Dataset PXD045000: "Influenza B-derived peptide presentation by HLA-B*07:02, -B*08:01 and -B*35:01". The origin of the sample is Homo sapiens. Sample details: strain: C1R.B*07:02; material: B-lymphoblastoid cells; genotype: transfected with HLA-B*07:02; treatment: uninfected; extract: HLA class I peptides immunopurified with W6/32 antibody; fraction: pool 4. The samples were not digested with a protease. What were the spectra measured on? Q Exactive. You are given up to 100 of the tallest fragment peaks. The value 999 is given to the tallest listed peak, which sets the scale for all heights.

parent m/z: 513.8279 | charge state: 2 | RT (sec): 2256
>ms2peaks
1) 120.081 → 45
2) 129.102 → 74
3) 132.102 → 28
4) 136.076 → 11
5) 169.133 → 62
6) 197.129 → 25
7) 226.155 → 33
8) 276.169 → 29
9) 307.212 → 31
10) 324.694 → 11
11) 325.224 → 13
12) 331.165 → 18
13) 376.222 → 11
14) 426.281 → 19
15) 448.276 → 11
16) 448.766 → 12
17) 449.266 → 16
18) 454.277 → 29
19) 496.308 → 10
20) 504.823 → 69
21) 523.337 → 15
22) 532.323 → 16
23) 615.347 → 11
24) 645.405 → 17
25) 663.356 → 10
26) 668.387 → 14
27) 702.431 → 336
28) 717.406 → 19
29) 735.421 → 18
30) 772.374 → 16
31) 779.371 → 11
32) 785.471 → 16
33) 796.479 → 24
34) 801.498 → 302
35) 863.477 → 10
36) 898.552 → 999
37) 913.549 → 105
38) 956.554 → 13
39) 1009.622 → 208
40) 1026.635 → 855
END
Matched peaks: y1 (132.10) | y3 (376.22) | y4 (532.32) | y5 (645.41) | y6 (702.43) | y7 (801.50) | y8 (898.55) | b2 (226.16) | b3 (325.22) | b8++ (448.28) | b3-H2O (307.21) | prec-H2O++ (504.82) | int PV-CO (169.13) | int PV (197.13) | int VGIR (426.28) | int PVGIR (523.34) | imm F (120.08)
Top candidate: KPVGIRPFL, almost certain, 99%
Calculated monoisotopic mass: 1025.6386 Da
Mass error: +2.6 ppm
Bond coverage: 7 of 8
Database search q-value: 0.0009
From protein: Inositol 1,4,5-trisphosphate-gated calcium channel ITPR2 (ITPR2, Q14571)
Position in protein: 2283-2291
Taxon: Homo sapiens
Neutral mass: 1025.641 Da